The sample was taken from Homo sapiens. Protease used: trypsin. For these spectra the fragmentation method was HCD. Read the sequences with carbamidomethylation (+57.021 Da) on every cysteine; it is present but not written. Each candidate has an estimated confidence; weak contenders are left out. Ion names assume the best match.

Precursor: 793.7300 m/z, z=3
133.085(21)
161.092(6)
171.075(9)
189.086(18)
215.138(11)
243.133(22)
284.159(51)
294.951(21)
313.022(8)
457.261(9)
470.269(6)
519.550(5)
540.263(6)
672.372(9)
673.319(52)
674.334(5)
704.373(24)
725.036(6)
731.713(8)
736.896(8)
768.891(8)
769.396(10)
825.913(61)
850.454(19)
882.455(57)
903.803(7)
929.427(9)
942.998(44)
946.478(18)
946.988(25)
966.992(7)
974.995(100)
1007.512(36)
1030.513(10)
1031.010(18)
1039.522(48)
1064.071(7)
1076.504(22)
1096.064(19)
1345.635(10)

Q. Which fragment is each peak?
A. a2 161.09; b2-18 171.08; b2 189.09; internal-TL 215.14; internal-LE 243.13; b3-18 284.16; y8^2 457.26; y4 470.27; y12-64^2 672.37; y12^2 704.37; y13-64^2 736.90; y13^2 768.89; y13^2 M+1 769.40; y14^2 825.91; y15-64^2 850.45; y15^2 882.46; y17-64^2 943.00; y16^2 946.48; y16^2 M+1 946.99; y17^2 975.00; y18-64^2 1007.51; y18-18^2 1030.51; y18-17^2 1031.01; y18^2 1039.52; y19^2 1096.06

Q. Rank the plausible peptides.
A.
#1 STLEGQLNESM[+15.9949]FLLSSRPTPR [90%]

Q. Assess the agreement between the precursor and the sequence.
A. The mass error is -9.2 ppm, as the calculated m/z is 793.7373.